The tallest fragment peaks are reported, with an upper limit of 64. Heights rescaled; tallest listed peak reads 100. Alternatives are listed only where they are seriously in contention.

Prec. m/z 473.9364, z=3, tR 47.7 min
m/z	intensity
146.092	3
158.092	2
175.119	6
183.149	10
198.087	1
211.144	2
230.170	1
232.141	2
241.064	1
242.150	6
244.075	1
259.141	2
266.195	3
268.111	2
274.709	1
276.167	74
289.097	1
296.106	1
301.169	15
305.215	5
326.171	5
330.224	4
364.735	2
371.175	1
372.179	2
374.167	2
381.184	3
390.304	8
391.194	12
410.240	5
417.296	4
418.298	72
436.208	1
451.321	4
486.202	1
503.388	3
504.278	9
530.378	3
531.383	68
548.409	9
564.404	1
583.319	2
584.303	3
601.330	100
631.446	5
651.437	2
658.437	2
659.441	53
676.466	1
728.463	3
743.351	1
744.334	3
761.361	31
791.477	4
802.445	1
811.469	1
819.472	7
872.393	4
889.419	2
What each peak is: y1-NH3 (158.092); y1 (175.119); internal-PI-CO (183.149); internal-PI (211.144); internal-LQ (242.150); y2-NH3 (259.141); y2 (276.167); internal-QC(cam) (289.097); y5^2 (301.169); tag ion (305.215); internal-PID (326.171); internal-C(cam)PI (371.175); y6-H2O^2 (372.179); y3-NH3 (374.167); y6^2 (381.184); a1 (390.304); y3 (391.194); b1 (418.298); y7-H2O^2 (436.208); internal-C(cam)PID (486.202); a2 (503.388); y4 (504.278); b2 (531.383); y5-H2O (583.319); y5-NH3 (584.303); y5 (601.330); a3 (631.446); b3 (659.441); y6-H2O (743.351); y6-NH3 (744.334); y6 (761.361); a4 (791.477); b4-NH3 (802.445); b4 (819.472); y7-NH3 (872.393); y7 (889.419)
Best candidate: (tmtpro)-LLQC(cam)PIDTR (0.99)
PTMs: a TMTpro tag on the N-terminus and carbamidomethylation on C4 | Monoisotopic mass: 1418.7876 Da | Explained intensity: 90% | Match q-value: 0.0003 | Protein match: Actin-related protein 10 (Actr10, Q9QZB7) | Location: 288-296 | Protein's organism: Mus musculus | Neutral mass: 1418.787 Da | Termini: one end was not made by the enzyme

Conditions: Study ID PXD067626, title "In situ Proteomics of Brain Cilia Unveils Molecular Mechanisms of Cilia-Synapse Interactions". Origin (species): Mus musculus. Sample conditions: extract: streptavidin-enriched biotinylated proteins; fraction: fraction 7. Peptides were produced with trypsin as the protease. The fragmentation method was HCD.